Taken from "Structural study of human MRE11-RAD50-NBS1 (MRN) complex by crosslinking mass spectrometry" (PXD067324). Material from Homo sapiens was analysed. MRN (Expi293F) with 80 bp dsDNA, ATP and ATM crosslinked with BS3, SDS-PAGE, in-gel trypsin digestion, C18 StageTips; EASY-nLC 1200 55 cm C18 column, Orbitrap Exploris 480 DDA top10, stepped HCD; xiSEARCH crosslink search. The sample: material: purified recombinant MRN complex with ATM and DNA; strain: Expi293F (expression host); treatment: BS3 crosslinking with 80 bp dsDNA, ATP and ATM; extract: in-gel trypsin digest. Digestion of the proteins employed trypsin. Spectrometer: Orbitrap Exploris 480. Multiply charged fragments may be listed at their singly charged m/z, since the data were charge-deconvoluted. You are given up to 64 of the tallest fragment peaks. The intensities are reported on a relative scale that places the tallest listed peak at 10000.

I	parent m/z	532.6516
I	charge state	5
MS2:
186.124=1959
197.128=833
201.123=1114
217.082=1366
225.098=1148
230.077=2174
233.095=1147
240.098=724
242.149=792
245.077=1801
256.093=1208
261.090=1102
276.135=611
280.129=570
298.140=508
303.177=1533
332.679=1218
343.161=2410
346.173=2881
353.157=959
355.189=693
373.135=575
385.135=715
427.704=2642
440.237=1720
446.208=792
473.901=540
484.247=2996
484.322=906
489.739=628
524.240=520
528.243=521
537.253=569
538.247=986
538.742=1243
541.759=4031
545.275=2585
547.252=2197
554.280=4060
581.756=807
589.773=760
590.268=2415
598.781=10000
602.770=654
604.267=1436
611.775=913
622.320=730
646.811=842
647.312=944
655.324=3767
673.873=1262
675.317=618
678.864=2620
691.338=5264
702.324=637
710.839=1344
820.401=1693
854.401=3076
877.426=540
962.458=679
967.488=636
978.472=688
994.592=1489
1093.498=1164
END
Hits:
* MEK(cam)VFQGTDEQLNDLYHNHQR (0.60)
* (cam)-MEKVFQGTDEQLNDLYHNHQR (0.20)
The doubt is over which residue is modified.
Protein's organism: Homo sapiens
Precursor neutral mass: 2658.222 Da
Peak assignments under the best match:
m/z 303.177: y2 +QR
m/z 440.237: y3 +H
m/z 554.280: y4 +N
m/z 691.338: y5 +H
m/z 346.173: y5^2
m/z 854.401: y6 +Y
m/z 427.704: y6^2
m/z 967.488: y7 +L
m/z 484.247: y7^2
m/z 541.759: y8^2 +D
m/z 598.781: y9^2 +N
m/z 655.324: y10^2 +L
m/z 261.090: b2 +ME
m/z 446.208: b3 +K(cam)
m/z 545.275: b4 +V
m/z 820.401: b6 +FQ
m/z 877.426: b7 +G
m/z 978.472: b8 +T
m/z 489.739: b8^2
m/z 1093.498: b9 +D
m/z 547.252: b9^2
m/z 611.775: b10^2 +E
m/z 537.253: y4-NH3
m/z 589.773: y9-H2O^2
m/z 590.268: y9-NH3^2
m/z 646.811: y10-NH3^2
m/z 710.839: y11-NH3^2
m/z 528.243: b4-NH3
m/z 675.317: b5-NH3
m/z 538.247: b9-H2O^2
m/z 538.742: b9-NH3^2
m/z 602.770: b10-H2O^2
m/z 233.095: a2
m/z 217.082: int(TD)
m/z 230.077: int(ND)
m/z 242.149: int(QL)
m/z 245.077: int(DE)
m/z 276.135: int(FQ)
m/z 343.161: int(LND)
m/z 373.135: int(DEQ)
m/z 647.312: y10-NH3^2 M+1